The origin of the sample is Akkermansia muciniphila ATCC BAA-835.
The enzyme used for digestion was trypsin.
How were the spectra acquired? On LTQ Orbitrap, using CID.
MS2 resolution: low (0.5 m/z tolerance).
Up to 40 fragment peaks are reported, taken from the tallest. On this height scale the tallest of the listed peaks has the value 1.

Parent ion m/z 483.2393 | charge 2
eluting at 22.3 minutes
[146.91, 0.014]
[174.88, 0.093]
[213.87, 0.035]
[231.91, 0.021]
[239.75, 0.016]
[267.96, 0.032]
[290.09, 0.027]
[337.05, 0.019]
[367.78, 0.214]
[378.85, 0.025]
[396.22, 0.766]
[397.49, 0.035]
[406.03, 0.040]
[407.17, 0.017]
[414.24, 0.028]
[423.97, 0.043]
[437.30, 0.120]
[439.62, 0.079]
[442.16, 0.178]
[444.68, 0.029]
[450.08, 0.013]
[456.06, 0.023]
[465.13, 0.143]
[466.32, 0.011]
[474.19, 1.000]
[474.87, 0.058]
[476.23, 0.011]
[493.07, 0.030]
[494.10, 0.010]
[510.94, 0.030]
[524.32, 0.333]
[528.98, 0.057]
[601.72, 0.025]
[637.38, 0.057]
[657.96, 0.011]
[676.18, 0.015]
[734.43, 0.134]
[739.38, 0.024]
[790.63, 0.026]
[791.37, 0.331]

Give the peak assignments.
290.09: y2
437.30: y3
524.32: y4
637.38: y5
734.43: y6
367.78: y6(2+)
791.37: y7
396.22: y7(2+)
439.62: y8(2+)
231.91: b3
442.16: b5
414.24: a5
174.88: b2 or y1
474.19: precursor-H2O(2+)

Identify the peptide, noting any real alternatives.
SSGPISFDR (secure)

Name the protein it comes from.
Vitamin B12-dependent ribonucleotide reductase (Amuc_1970, B2UNR7), residues 257 to 265.

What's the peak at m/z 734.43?
Ion: y6. m/z: 734.43. Corresponds to the last 6 residues (PISFDR), charge 1+.

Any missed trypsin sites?
None present.